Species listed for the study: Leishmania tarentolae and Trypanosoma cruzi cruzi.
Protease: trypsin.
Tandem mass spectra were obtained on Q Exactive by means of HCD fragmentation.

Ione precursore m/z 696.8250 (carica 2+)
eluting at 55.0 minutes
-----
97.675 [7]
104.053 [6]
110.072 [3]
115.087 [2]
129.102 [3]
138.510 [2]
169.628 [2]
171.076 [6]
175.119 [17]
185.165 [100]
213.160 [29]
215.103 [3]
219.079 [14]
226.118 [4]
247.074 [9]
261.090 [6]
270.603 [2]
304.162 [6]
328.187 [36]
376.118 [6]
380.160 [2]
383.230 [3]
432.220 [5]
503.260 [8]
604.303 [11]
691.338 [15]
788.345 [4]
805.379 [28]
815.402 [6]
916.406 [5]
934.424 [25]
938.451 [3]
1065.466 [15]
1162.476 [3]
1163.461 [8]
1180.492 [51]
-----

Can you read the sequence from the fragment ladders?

The 2+ precursor ion, m/z 696.8250, has neutral mass 1391.635 Da.

y series, C-terminal residue first, counted from water plus a proton (19.018):
y1 175.119: +156.101 = R
y2 304.162: +129.043 = E
y3 432.220: +128.058 = Q
y4 503.260: +71.040 = A
y5 604.303: +101.043 = T
y6 691.338: +87.035 = S
y7 805.379: +114.041 = N
y8 934.424: +129.045 = E
y9 1065.466: +131.042 = M
y10 1180.492: +115.026 = D
Beyond the last y ion, up to the whole peptide (MH+): 212.15 = a gap that could be L/I + V

b series, reading in from the N-terminus, initial value a proton (1.007):
b2 213.160: +212.153 = a gap that could be L/I + V
b3 328.187: +115.027 = D

Putting the steps together: {212.153}DMENSTAQER. This is not a full sequence.

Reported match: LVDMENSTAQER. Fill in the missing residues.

LV weighs 212.152, for the gap of 212.153.
The whole peptide comes to 1391.635 Da, against 1391.635 measured.

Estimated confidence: 99%
Fragment matches: a2 = 185.165; y10 = 1180.492; b3 = 328.187; b2 = 213.160; y7 = 805.379; y8 = 934.424; y1 = 175.119; y6 = 691.338; y9 = 1065.466; DM-CO internal = 219.079; y5 = 604.303; DM internal = 247.074; y4 = 503.260; y10-NH3 = 1163.461; y2 = 304.162; imm. M = 104.053; ME internal = 261.090; DME internal = 376.118; y3 = 432.220; y8-H2O = 916.406; y10-H2O = 1162.476; VD internal = 215.103